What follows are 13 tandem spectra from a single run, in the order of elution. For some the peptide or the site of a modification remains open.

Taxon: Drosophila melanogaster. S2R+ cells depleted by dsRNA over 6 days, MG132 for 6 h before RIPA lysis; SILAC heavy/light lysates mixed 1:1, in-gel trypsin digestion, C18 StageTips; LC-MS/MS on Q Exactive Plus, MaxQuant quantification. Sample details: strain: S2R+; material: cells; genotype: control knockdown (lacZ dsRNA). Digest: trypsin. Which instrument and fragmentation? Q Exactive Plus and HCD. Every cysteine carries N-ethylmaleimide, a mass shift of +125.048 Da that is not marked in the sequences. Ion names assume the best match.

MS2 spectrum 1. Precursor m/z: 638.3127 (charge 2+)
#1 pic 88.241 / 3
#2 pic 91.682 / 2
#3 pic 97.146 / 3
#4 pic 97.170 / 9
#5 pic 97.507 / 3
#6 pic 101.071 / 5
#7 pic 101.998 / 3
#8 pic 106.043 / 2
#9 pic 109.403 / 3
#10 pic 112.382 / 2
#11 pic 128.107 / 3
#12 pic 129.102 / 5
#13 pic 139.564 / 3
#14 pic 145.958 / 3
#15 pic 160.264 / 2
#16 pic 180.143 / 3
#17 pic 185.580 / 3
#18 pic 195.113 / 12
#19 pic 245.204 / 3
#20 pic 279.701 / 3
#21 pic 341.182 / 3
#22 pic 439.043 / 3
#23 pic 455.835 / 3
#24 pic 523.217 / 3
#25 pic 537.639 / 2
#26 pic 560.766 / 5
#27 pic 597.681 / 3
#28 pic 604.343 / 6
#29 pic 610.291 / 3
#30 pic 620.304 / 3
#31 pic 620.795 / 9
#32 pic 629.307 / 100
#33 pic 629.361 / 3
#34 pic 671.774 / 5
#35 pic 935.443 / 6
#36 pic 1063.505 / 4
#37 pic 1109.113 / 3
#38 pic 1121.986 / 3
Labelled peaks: nothing assigned
Assignment: unknown

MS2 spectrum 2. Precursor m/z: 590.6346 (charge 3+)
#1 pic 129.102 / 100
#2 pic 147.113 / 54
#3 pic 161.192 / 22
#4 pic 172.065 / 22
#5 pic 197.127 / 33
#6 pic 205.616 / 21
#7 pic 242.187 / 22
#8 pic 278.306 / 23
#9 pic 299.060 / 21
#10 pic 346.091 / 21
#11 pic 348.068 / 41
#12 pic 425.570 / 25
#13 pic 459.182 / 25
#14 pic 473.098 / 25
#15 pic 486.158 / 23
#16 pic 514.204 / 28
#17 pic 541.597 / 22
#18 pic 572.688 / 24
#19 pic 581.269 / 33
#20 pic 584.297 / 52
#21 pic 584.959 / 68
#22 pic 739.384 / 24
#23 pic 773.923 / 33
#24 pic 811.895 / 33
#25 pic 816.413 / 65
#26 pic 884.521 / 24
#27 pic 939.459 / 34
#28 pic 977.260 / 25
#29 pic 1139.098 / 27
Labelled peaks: nothing assigned
Assignment: no peptide assigned

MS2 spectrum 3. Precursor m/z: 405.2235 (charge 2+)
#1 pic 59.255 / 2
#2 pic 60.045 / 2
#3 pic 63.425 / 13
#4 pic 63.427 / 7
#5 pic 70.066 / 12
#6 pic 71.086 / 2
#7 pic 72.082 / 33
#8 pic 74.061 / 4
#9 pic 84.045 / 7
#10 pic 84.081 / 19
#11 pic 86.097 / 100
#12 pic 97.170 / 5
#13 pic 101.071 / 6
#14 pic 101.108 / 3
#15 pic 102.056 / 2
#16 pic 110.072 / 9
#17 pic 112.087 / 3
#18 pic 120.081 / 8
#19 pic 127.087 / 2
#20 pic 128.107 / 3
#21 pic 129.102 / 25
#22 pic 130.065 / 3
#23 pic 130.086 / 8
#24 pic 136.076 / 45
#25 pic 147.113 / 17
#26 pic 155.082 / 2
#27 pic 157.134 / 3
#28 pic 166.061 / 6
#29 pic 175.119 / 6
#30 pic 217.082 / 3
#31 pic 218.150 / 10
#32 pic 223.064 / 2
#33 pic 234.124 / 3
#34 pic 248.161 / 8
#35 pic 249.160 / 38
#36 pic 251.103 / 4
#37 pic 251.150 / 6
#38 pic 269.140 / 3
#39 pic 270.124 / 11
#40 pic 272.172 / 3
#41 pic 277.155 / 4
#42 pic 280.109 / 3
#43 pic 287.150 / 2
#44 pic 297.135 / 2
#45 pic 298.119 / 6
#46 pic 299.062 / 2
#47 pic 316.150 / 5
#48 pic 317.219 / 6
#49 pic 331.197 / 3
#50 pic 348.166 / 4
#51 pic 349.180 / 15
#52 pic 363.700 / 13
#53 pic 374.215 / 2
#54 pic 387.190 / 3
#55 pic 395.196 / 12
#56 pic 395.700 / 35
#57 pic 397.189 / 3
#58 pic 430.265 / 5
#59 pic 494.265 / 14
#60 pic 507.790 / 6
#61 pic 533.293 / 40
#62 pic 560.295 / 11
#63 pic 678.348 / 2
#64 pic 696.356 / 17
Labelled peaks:
m/z 147.113: y1
m/z 218.150: y2
m/z 317.219: y3
m/z 533.293: y5
m/z 696.356: y6
m/z 277.155: b2
m/z 129.102: y1-H2O
m/z 130.086: y1-NH3
m/z 678.348: y6-H2O
m/z 249.160: a2
m/z 217.082: SE internal
m/z 251.103: YS internal
m/z 316.150: SEV internal
m/z 387.190: SEVA internal
m/z 60.045: S immonium
m/z 72.082: V immonium
m/z 84.045: E-H2O immonium
m/z 84.081: K-NH3 immonium
m/z 86.097: L/I immonium
m/z 101.108: K immonium
m/z 102.056: E immonium
m/z 136.076: Y immonium
Assignment: LYSEVAK, more likely than not

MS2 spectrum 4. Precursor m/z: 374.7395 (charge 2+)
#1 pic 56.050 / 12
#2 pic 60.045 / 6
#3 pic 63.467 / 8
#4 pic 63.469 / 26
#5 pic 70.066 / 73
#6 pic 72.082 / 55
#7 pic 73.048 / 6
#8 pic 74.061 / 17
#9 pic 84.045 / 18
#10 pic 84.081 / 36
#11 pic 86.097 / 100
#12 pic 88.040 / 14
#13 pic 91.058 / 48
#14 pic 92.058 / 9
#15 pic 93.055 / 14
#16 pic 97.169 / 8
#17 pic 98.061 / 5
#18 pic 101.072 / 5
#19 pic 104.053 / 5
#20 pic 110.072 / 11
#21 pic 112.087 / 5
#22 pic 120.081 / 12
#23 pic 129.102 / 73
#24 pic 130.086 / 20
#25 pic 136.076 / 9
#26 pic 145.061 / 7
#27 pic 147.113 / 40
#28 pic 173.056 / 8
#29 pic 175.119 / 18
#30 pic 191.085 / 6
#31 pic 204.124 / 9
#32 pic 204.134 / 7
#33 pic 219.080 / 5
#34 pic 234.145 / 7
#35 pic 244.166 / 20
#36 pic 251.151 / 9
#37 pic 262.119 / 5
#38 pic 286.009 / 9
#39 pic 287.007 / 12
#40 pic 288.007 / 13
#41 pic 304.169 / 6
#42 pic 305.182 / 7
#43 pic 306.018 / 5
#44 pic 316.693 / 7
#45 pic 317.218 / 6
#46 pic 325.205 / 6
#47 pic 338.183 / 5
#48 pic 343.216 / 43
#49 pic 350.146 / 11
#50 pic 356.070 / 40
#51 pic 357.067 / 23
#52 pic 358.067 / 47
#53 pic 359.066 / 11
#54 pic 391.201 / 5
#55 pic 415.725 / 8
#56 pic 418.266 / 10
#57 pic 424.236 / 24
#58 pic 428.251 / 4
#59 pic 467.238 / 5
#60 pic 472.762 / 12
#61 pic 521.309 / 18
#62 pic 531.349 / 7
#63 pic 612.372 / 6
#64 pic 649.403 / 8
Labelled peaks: nothing assigned
Assignment: no peptide assigned

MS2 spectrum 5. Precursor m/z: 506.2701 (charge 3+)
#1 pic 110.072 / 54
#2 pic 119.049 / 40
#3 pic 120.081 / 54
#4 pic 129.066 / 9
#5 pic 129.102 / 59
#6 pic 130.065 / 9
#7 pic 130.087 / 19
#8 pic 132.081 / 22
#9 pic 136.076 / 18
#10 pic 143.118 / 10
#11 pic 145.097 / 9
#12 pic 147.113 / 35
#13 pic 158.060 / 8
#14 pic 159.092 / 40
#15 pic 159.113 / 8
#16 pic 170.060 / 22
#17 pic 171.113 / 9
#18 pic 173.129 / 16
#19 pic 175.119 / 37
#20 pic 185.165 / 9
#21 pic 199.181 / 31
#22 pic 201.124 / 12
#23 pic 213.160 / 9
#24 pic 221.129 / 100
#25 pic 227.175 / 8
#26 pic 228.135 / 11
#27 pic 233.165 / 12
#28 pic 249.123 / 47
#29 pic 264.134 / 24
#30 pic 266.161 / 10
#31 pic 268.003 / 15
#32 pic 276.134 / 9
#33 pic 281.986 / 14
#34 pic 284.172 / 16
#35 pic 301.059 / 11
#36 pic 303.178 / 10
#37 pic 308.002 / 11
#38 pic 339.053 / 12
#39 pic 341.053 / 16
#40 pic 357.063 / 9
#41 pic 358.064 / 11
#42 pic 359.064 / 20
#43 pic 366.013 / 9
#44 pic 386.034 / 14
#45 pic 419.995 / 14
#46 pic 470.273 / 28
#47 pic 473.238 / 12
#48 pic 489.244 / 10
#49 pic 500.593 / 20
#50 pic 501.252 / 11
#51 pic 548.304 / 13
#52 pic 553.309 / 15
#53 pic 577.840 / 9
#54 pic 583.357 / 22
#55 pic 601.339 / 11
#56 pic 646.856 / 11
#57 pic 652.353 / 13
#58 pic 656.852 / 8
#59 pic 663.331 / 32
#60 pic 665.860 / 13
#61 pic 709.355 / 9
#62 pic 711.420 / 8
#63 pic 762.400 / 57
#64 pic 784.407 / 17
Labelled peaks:
m/z 147.113: y1
m/z 284.172: y2
m/z 470.273: y4
m/z 583.357: y5
m/z 711.420: y6
m/z 601.339: y10++
m/z 665.860: y11++
m/z 129.102: y1-H2O
m/z 130.087: y1-NH3
m/z 266.161: y2-H2O
m/z 656.852: y11-H2O++
m/z 500.593: prec-NH3+++
m/z 110.072: H immonium
m/z 120.081: F immonium
m/z 159.092: W immonium
Assignment: WEKFQSQISVHK, highly likely
Matched intensity: 32% | Source protein: RNA helicase aquarius (salsa, Q7KSN8)

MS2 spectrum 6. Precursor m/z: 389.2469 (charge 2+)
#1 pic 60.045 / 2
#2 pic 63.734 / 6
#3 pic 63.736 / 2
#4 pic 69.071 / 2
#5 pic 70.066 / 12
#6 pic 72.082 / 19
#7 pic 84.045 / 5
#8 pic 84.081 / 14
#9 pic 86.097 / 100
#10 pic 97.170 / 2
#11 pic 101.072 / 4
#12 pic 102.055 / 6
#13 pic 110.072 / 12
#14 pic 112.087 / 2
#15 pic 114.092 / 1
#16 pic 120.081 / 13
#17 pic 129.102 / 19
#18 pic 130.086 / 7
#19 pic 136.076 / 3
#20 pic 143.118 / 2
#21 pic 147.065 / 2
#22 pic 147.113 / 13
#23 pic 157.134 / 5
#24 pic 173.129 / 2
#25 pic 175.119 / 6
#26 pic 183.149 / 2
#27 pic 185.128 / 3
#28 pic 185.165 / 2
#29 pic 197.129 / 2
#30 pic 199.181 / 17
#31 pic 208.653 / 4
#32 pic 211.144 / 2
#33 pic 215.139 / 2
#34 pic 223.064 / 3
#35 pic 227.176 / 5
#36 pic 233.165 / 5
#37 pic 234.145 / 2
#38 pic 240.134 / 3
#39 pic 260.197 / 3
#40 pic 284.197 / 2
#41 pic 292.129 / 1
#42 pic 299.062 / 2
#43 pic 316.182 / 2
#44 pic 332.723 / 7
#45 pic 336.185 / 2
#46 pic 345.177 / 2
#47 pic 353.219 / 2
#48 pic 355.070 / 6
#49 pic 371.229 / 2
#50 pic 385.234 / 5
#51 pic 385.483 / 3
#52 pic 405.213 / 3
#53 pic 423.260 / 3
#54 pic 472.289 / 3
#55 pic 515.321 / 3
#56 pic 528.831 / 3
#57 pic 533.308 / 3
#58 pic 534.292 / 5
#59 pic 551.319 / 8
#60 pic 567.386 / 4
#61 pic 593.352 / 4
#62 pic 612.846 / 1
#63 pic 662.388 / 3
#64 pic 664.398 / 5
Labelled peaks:
m/z 147.113: y1
m/z 551.319: y5
m/z 664.398: y6
m/z 227.176: b2
m/z 284.197: b3
m/z 371.229: b4
m/z 129.102: y1-H2O
m/z 130.086: y1-NH3
m/z 533.308: y5-H2O
m/z 534.292: y5-NH3
m/z 353.219: b4-H2O
m/z 199.181: a2
m/z 405.213: GSLF internal
m/z 60.045: S immonium
m/z 84.081: K-NH3 immonium
m/z 86.097: L/I immonium
m/z 120.081: F immonium
Assignment: LLGSLFK, more likely than not

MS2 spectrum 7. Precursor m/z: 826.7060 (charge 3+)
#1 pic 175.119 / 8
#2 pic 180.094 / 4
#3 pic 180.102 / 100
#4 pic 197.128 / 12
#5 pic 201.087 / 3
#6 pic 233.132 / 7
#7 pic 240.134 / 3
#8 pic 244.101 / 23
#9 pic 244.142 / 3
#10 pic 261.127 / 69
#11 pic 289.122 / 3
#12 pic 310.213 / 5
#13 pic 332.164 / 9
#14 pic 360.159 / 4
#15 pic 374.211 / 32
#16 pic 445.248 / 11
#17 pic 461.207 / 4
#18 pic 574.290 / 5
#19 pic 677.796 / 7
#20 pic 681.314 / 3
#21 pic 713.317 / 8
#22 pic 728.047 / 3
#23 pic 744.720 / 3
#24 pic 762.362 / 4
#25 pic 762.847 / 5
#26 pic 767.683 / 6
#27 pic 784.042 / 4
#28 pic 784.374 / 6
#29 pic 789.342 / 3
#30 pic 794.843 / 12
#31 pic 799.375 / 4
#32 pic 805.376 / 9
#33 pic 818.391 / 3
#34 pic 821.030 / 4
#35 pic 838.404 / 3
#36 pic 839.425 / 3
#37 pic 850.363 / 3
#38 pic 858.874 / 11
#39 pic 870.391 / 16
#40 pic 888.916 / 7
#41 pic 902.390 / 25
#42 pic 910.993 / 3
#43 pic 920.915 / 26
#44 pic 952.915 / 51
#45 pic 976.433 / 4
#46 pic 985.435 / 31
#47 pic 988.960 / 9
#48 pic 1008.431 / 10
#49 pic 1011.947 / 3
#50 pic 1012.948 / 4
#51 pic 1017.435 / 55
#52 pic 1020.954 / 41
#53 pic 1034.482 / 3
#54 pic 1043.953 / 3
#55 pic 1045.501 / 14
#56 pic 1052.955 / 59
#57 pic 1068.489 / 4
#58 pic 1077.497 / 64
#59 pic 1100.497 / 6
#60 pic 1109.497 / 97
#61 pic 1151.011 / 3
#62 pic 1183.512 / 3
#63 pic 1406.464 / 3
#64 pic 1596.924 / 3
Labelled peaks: nothing assigned
Assignment: unknown

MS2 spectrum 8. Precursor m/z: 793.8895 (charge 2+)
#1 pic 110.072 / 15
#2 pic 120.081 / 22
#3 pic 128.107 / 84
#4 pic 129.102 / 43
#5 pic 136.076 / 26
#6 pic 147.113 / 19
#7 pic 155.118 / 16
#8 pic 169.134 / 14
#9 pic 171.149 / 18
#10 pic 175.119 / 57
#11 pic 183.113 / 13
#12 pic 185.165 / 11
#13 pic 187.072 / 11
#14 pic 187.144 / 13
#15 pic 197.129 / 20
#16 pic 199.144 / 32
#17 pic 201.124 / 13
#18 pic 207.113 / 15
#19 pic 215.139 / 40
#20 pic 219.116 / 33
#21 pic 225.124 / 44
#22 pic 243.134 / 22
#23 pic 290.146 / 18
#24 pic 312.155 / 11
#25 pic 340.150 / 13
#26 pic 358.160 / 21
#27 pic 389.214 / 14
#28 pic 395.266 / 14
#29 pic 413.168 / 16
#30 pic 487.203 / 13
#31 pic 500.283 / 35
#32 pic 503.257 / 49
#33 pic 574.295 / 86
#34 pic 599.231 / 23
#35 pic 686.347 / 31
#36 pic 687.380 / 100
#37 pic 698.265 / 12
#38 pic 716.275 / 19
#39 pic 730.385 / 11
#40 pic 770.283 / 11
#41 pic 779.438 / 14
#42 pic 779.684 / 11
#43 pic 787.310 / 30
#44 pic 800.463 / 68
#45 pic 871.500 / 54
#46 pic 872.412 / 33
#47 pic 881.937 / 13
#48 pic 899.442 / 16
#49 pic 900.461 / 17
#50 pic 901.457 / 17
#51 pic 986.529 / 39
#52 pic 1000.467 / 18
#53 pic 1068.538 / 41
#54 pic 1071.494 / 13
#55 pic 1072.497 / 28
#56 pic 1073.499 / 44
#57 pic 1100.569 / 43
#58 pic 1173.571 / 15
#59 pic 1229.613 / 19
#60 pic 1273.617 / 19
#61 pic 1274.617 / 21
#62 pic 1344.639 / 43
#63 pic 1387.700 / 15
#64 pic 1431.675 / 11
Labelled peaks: nothing assigned
Assignment: unknown

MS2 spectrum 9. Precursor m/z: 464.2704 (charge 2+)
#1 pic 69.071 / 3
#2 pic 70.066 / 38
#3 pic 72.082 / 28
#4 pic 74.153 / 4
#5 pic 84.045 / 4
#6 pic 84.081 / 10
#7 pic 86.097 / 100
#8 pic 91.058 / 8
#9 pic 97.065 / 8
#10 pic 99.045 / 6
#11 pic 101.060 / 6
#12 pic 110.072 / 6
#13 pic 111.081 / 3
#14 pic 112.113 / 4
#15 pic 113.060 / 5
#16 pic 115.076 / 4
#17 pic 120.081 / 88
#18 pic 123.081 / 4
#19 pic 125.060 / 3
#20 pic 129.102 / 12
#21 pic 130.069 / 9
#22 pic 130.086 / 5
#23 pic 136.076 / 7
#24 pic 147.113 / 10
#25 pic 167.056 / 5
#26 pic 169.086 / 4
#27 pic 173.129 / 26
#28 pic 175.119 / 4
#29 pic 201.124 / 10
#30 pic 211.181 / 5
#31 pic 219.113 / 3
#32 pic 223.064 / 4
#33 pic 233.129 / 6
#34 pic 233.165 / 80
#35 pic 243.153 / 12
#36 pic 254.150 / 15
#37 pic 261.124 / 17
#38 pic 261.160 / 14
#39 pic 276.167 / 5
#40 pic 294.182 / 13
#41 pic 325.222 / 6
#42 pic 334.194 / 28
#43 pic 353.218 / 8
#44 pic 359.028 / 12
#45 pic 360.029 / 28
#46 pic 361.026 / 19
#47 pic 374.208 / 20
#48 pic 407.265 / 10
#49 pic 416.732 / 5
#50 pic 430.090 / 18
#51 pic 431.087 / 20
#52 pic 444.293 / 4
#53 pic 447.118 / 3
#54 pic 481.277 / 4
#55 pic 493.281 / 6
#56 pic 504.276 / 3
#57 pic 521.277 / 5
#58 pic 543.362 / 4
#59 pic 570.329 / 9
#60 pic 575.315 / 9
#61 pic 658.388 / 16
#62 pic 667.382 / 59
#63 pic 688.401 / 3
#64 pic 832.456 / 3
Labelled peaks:
m/z 147.113: y1
m/z 294.182: y2
m/z 407.265: y3
m/z 570.329: y4
m/z 667.382: y5
m/z 334.194: y5++
m/z 261.160: b2
m/z 521.277: b4
m/z 129.102: y1-H2O
m/z 130.086: y1-NH3
m/z 243.153: b2-H2O
m/z 233.165: a2
m/z 493.281: a4
m/z 233.129: PY-CO internal
m/z 261.124: PY internal
m/z 374.208: LPY internal
m/z 70.066: P immonium
m/z 84.081: K-NH3 immonium
m/z 86.097: L/I immonium
m/z 120.081: F immonium
m/z 136.076: Y immonium
Assignment: FLPYLFK, more likely than not

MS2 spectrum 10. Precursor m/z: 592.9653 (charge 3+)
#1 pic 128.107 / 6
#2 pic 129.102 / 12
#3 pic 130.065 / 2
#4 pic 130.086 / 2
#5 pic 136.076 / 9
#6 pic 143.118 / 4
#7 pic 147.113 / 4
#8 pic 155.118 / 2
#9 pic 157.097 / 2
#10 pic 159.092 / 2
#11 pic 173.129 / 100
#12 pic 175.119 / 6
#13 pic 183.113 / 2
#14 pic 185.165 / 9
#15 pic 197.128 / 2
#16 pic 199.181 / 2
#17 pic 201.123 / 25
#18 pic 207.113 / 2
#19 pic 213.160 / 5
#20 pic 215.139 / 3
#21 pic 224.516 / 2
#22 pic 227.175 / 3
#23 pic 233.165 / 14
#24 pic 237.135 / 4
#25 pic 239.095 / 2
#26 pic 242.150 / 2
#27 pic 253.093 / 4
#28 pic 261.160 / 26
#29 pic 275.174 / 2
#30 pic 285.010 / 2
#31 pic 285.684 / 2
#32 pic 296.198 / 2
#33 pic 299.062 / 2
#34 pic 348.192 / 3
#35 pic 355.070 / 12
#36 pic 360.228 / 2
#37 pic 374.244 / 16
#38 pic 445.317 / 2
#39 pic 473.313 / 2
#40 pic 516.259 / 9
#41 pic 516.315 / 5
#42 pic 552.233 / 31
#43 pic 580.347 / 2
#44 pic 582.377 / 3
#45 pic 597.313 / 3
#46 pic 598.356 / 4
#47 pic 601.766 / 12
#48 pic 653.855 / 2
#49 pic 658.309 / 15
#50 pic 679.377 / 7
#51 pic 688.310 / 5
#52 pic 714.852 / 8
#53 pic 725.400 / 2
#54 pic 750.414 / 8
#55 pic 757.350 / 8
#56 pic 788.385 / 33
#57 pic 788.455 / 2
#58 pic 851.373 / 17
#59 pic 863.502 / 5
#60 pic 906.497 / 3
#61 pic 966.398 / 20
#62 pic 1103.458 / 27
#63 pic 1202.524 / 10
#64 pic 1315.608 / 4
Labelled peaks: nothing assigned
Assignment: unidentified

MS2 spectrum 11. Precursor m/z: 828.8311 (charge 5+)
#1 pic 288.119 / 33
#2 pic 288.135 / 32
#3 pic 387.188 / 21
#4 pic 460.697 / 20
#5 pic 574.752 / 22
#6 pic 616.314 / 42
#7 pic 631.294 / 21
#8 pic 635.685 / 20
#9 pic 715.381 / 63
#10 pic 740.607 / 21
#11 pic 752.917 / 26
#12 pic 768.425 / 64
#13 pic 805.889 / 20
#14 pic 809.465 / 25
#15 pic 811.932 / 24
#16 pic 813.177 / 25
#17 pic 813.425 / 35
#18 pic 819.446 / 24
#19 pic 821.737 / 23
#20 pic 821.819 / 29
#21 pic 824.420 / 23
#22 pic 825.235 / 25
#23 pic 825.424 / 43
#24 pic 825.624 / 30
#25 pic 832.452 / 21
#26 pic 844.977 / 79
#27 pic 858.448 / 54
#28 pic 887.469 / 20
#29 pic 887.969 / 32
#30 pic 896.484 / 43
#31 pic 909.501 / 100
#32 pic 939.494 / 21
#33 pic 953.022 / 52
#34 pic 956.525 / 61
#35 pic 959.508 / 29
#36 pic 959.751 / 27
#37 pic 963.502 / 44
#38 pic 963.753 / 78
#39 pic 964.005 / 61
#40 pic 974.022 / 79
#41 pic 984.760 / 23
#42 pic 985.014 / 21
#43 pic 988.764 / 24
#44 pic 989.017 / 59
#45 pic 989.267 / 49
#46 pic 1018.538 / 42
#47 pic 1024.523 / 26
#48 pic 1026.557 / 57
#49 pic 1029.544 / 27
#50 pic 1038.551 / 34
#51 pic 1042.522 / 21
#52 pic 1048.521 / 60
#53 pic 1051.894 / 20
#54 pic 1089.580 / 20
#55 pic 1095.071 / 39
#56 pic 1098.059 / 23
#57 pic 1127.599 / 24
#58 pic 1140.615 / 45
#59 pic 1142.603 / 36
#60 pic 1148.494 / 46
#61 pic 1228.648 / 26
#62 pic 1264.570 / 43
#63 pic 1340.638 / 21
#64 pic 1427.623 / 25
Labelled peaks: nothing assigned
Assignment: no confident match

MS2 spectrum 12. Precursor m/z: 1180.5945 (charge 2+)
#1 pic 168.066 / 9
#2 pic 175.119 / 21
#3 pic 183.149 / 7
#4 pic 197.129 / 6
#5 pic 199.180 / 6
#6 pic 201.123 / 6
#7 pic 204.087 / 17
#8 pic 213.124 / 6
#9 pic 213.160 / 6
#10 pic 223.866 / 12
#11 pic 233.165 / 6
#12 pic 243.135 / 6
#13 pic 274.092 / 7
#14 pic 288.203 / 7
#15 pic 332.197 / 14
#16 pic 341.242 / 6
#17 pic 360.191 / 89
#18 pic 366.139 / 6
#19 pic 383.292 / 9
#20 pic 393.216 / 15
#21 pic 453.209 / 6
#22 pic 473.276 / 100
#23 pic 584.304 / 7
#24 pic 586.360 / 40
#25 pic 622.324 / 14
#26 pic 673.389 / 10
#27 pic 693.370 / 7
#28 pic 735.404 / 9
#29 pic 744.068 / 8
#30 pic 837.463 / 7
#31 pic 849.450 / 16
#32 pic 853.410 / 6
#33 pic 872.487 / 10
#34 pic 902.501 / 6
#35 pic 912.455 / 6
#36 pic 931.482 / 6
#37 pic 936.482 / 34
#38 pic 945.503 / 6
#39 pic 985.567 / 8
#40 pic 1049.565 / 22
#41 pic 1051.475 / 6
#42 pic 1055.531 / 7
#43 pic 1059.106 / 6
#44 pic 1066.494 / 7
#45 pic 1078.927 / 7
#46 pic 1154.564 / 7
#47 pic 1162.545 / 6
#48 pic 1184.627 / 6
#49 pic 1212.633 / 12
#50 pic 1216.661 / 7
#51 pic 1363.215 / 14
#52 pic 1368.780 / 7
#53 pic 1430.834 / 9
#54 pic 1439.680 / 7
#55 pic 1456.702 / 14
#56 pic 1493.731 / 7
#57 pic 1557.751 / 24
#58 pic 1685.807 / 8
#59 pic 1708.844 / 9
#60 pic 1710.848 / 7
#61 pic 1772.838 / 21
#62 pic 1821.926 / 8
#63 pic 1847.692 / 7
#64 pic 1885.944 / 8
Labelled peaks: nothing assigned
Assignment: no reliable match

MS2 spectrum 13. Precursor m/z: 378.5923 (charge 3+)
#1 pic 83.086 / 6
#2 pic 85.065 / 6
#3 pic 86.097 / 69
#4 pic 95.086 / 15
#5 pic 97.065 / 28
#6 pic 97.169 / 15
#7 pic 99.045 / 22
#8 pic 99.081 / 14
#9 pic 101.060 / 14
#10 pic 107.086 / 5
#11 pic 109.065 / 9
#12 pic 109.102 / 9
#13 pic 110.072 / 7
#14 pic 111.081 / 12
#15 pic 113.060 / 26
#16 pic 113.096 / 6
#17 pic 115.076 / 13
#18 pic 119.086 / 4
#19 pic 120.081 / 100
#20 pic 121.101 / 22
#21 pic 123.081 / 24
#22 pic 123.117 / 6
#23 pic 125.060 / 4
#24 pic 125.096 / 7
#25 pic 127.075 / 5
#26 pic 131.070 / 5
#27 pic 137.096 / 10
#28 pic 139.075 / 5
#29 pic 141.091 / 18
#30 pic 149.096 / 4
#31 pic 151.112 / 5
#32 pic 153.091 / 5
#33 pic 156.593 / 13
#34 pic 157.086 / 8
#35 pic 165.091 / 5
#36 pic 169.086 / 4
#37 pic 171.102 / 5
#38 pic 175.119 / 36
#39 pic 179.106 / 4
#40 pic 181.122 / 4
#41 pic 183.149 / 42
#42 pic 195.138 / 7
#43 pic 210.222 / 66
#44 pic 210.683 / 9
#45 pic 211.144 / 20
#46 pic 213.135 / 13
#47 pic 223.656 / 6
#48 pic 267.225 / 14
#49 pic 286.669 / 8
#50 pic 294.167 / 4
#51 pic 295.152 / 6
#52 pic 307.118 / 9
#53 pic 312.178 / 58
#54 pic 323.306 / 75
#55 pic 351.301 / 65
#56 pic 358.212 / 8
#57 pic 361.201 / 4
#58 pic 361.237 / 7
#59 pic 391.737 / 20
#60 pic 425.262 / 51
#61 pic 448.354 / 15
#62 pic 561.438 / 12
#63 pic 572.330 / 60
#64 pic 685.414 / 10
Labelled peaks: nothing assigned
Assignment: no reliable match